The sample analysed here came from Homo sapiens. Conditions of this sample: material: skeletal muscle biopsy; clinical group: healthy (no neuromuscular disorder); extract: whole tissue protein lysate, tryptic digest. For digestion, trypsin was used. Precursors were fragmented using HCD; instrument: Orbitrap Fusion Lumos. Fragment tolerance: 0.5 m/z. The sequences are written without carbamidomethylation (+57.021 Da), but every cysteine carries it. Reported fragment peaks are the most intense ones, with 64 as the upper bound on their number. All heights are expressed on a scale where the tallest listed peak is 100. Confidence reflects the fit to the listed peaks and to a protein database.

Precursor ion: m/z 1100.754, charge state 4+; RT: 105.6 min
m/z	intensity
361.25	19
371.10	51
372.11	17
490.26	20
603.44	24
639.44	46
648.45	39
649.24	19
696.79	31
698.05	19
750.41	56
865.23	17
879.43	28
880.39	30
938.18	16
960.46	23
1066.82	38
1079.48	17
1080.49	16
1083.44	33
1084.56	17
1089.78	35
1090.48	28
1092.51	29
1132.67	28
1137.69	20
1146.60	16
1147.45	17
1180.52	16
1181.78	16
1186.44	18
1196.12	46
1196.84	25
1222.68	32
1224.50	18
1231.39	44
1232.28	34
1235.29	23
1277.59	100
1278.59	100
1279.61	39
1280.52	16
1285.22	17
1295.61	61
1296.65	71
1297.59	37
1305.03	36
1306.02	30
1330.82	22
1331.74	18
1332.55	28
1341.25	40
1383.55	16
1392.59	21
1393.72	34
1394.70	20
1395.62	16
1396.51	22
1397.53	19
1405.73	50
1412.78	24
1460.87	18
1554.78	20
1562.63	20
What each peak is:
| m/z | ion |
|---|---|
| 361.25 | y3 +TLK |
| 490.26 | y4 +E |
| 603.44 | y5 +L |
| 750.41 | y6 +F |
| 879.43 | y7 +E |
| 1083.44 | y9 +GF |
| 1295.61 | y11 +PD |
| 648.45 | y11 2+ |
| 1332.55 | y24 2+ |
| 1079.48 | b9 |
| 698.05 | b11 2+ +WE |
| 1186.44 | b20 2+ |
| 1392.59 | y12-H2O |
| 960.46 | b8-H2O |
| 1180.52 | y10-H2O or y21-H2O 2+ |
| 1084.56 | y9 isotope |
First choice: LKPESMYETWEDD(-18.01)MDGIHIVAFAEEADPDGFEFLETLK [very weak, 10%]; or LKPESMYETWED(-18.01)DMDGIHIVAFAEEADPDGFEFLETLK [very weak, 10%]; or LKPESMYETWEDDMD(-18.01)GIHIVAFAEEADPDGFEFLETLK [very weak, 5%]
Positional isomers that this scan does not fully resolve.